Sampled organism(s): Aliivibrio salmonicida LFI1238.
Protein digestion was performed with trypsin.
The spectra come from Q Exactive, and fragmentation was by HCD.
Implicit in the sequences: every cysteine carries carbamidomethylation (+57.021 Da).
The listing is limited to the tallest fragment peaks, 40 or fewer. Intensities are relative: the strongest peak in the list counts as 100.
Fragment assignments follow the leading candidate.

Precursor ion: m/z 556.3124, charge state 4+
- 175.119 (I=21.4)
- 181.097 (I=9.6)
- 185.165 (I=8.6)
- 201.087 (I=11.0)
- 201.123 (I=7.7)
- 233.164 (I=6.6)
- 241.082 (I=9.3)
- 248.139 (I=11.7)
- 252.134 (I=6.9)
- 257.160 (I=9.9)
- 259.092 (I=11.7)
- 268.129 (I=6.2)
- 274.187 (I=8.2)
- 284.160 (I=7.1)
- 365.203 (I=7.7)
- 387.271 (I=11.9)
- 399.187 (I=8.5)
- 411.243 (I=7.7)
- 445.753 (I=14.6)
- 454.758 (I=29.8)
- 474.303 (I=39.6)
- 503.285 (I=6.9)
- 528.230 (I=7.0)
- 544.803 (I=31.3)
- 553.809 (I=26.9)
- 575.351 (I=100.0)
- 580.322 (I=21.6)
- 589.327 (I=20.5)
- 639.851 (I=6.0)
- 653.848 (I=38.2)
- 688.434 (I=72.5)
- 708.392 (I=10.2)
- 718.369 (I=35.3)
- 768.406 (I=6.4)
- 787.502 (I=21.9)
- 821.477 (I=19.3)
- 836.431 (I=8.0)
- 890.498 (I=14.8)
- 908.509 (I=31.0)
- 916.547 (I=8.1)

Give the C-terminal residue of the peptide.
R (arginine).

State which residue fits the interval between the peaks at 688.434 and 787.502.
For a gap of 99.068, the match is valine (V), with residue mass 99.068.

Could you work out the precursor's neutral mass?
2221.220 Da, the result of (m/z minus 1.00728) times 4.

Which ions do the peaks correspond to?
175.119 y1; 274.187 y2; 387.271 y3; 474.303 y4; 575.351 y5; 688.434 y6; 787.502 y7; 916.547 y8; 365.203 b3; 708.392 b6; 821.477 b7; 411.243 b7++; 908.509 b8; 454.758 b8++; 503.285 b9++; 553.809 b10++; 589.327 b11++; 653.848 b12++; 718.369 b13++; 257.160 y2-NH3; 890.498 b8-H2O; 445.753 b8-H2O++; 544.803 b10-H2O++; 580.322 b11-H2O++; 201.087 int(AE); 201.123 int(LS); 241.082 int(EE-H2O); 259.092 int(EE); 399.187 int(PTAE); 528.230 int(PTAEE)

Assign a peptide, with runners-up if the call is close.
1. HARPFVLSPTAEEVITSLVR	99%

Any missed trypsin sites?
None.

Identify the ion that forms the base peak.
m/z 575.351 = y5; the last 5 residues (TSLVR), charge 1+.